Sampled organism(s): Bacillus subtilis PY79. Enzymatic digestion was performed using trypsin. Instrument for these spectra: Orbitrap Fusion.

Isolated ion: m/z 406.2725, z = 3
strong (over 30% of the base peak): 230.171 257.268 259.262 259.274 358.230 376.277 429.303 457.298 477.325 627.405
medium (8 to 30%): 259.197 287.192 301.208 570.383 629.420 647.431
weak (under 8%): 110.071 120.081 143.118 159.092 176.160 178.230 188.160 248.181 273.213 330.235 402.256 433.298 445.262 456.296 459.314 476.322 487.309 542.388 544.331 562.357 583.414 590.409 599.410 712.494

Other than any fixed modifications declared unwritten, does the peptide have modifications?
Yes. Modification entry: a TMT 6/10/11-plex tag on the N-terminus and a TMT 6/10/11-plex tag on K8.

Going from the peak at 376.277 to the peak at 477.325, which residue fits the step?
For a gap of 101.048, the match is threonine (T), with residue mass 101.048.

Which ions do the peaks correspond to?
y1 +K(+229.16) (376.277), y2 +T (477.325), y3 +L (590.409), y4 +G (647.431), b1 +(+229.16)-A (301.208), b2 +G (358.230), b3 +V (457.298), b4 +I (570.383), b5 +G (627.405), y2-H2O (459.314), y3-NH3(2+) (287.192), y4-H2O (629.420), a1 (273.213), a2 (330.235), a3 (429.303), a4 (542.388), a5 (599.410), cleaved tag (230.171)

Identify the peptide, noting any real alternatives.
(+229.16)-AGVIGLTK(+229.16) (very high)

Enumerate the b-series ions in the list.
b1, b2, b3, b4 and b5.

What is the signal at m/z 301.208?
The peak at m/z 301.208 is assigned to b1, which represents the first residue (A), charge 1+.

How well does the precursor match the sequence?
Using the theoretical m/z of 406.2725, one obtains an error of 0.0 ppm.

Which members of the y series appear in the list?
y1, y2, y3 and y4.